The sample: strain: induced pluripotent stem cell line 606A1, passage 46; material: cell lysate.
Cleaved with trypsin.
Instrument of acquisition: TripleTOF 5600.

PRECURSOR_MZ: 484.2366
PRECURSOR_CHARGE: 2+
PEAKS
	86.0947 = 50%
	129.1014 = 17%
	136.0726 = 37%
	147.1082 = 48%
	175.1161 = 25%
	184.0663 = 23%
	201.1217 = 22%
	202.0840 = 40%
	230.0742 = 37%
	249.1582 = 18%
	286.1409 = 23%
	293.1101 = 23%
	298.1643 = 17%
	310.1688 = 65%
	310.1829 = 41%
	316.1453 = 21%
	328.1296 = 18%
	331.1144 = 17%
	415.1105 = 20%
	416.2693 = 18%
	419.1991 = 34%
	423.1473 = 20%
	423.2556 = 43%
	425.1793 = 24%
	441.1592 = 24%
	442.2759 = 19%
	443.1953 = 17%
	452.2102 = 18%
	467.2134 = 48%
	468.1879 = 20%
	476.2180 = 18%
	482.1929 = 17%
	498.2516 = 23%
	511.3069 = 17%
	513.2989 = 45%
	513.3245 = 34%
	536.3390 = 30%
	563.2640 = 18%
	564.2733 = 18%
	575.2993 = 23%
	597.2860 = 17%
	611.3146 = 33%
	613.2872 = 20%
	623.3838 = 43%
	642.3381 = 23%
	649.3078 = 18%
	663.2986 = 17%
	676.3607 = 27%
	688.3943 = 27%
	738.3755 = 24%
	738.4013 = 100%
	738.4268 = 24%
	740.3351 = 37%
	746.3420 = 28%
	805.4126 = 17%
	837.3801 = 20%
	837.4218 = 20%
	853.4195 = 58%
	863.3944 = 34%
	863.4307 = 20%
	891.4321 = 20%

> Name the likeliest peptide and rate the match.
1. NDDSLLYK (confident)

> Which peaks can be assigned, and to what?
m/z 86.0947: L/I immonium
m/z 129.1014: y1-H2O
m/z 136.0726: Y immonium
m/z 202.0840: a2
m/z 230.0742: b2
m/z 310.1688: y2
m/z 316.1453: internal DSL
m/z 415.1105: b4-NH3
m/z 423.2556: y3
m/z 536.3390: y4
m/z 738.4013: y6
m/z 853.4195: y7

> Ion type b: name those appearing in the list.
b2.

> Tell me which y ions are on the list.
y2, y3, y4, y6 and y7.

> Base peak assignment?
The peak at m/z 738.4013 is the ion y6, which here means the last 6 residues (DSLLYK), charge 1+.